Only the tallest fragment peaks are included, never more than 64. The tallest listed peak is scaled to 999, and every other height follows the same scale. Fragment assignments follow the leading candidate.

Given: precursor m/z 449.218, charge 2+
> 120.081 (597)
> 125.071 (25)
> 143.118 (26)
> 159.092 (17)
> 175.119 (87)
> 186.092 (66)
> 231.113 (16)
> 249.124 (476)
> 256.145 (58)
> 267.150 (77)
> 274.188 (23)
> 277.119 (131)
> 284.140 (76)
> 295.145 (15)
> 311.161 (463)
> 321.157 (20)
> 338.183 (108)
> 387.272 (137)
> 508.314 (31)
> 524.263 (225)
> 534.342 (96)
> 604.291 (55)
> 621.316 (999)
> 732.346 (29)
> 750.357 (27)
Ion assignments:
- 175.119: y1
- 338.183: y2
- 524.263: y3
- 621.316: y4
- 311.161: y4(2+)
- 750.357: y5
- 277.119: b2
- 321.157: y2-17
- 604.291: y4-17
- 732.346: y5-18
- 249.124: a2
- 256.145: internal PW-28
- 284.140: internal PW
- 120.081: imm(F)
- 159.092: imm(W)
Top candidate: FEPWYR (99%)
Mods: none
Elemental formula: C45H56N10O10
Calculated monoisotopic mass: 896.4181 Da
Intensity explained: 87%
Bonds covered: 5 of 5
Protein match: Carbohydrate sulfotransferase 10 (CHST10, O43529)
Residues: 209-214
Species: Homo sapiens
Precursor neutral mass: 896.421 Da
Residues the ladder does not order: none

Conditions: The specimen is from Homo sapiens. For digestion, trypsin was used. The fragmentation method was HCD.